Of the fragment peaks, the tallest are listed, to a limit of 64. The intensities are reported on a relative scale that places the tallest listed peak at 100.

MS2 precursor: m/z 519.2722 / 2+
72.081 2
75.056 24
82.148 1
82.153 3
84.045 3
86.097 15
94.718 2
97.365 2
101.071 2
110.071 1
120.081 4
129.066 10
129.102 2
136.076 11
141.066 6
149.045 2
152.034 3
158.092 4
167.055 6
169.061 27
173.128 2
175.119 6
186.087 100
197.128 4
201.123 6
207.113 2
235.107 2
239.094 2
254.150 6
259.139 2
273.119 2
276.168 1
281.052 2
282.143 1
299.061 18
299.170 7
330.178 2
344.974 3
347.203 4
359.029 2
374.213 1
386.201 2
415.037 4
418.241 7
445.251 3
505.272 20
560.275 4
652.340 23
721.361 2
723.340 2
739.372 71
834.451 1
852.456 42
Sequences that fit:
1. GQISFSAATR (very strong)
Modified residues: none
Mass error: -0.3 ppm
Backbone bonds with an ion: 8 of 9
Protein: TonB-dependent receptor (Pden_4382, A1BAA2)
Protein positions: 190-199
Organism: Paracoccus denitrificans
Neutral mass: 1036.530 Da
Residues the ladder does not order: G1-Q2
Ions assigned: imm Q-NH3 at 84.05, imm L/I at 86.10, imm Q at 101.07, imm F at 120.08, a2 at 158.09, b2-NH3 at 169.06, int IS-CO at 173.13, y1 at 175.12, b2 at 186.09, int IS at 201.12, int SF-CO at 207.11, int SF at 235.11, y2-NH3 at 259.14, y2 at 276.17, b3-NH3 at 282.14, b3 at 299.17, y3-NH3 at 330.18, y3 at 347.20, b4 at 386.20, y4 at 418.24, y5 at 505.27, y6 at 652.34, y7-H2O at 721.36, y7 at 739.37, y8-H2O at 834.45, y8 at 852.46

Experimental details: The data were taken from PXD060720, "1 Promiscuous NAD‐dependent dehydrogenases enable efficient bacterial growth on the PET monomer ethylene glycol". This one is from Paracoccus denitrificans SD1. Conditions of this sample: material: cells. The digestion used trypsin. The mass spectrometer used was Orbitrap Exploris 480, with HCD as the fragmentation method.